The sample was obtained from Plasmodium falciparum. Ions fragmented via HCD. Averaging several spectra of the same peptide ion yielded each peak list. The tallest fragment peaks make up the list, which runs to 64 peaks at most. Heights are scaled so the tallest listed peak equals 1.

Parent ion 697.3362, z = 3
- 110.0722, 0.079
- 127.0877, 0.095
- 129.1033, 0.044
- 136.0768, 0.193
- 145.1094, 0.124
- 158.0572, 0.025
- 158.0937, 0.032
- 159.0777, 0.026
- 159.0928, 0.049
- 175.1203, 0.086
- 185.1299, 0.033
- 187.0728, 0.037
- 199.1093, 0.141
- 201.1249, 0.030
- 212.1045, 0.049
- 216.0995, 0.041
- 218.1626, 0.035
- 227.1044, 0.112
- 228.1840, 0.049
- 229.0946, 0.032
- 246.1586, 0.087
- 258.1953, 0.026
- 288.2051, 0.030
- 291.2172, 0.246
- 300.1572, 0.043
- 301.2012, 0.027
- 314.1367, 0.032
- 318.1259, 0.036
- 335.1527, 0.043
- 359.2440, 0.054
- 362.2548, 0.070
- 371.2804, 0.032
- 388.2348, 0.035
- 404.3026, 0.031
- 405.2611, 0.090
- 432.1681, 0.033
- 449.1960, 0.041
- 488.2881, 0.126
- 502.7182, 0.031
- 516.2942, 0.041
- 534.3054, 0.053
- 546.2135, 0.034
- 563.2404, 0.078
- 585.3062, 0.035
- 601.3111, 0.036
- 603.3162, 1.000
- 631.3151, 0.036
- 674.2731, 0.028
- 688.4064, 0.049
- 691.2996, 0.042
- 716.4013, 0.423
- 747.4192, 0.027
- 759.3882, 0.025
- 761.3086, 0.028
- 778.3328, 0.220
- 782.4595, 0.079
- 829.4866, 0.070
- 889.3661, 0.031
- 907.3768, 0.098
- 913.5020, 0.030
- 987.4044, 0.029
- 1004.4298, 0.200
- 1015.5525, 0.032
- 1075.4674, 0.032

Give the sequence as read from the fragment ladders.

With a charge of 3+, the precursor at m/z 697.3362 amounts to 2088.987 Da as a neutral molecule.

y series, read from the C-terminus, beginning at water plus a proton (19.018):
y1 175.1203: +156.1025 = R
y? 335.1527: +160.0324 = possibly C + G
y? 449.1960: +114.0433 = N
y? 563.2404: +114.0444 = N
y? 691.2996: +128.0592 = Q
y? 778.3328: +87.0332 = S
y? 907.3768: +129.0440 = E
y? 1004.4298: +97.0530 = P
y? 1075.4674: +71.0376 = A
Intact peptide (MH+) less the final y ion: 1014.53 = a gap, not read here

b series read N-terminus first; origin at a proton (1.007):
b1 246.1586: +245.1513 = T with the terminal +144.10
b2 359.2440: +113.0854 = L/I
b3 488.2881: +129.0441 = E
b4 603.3162: +115.0281 = D
b5 716.4013: +113.0851 = L/I
b6 829.4866: +113.0853 = L/I
b? 1015.5525: +186.0659 = possibly W, or A + D, or E + G

Result: [iTRAQ4plex]-TLEDLL<186.0659>APESQNN<160.0324>R, incomplete where a mass is shown. L stands for leucine or isoleucine, which have the same mass.

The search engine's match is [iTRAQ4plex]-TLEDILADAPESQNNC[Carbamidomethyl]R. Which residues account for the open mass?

Gap 186.0659 -> AD (186.064)
Gap 160.0324 -> C[Carbamidomethyl] (160.031)
Total: 2088.987 Da calculated, 2088.987 Da from the precursor.

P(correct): 99%
Marked peaks:
- whole tag, 145.1094
- y1-NH3, 158.0937
- AD-CO internal, 159.0777
- y1, 175.1203
- LA internal, 185.1299
- AD internal, 187.0728
- PE-CO internal, 199.1093
- SQ internal, 216.0995
- a1, 218.1626
- PE internal, 227.1044
- NN internal, 229.0946
- b1, 246.1586
- LAD internal, 300.1572
- PES internal, 314.1367
- y2-NH3, 318.1259
- y2, 335.1527
- b2, 359.2440
- y3-NH3, 432.1681
- y3, 449.1960
- b3, 488.2881
- y8(2+), 502.7182
- y4-NH3, 546.2135
- y4, 563.2404
- b4-H2O, 585.3062
- b4, 603.3162
- y5-NH3, 674.2731
- a5, 688.4064
- y5, 691.2996
- b5, 716.4013
- y6-NH3, 761.3086
- y6, 778.3328
- b6, 829.4866
- y7-H2O, 889.3661
- y7, 907.3768
- y8-NH3, 987.4044
- y8, 1004.4298
- b8, 1015.5525
- y9, 1075.4674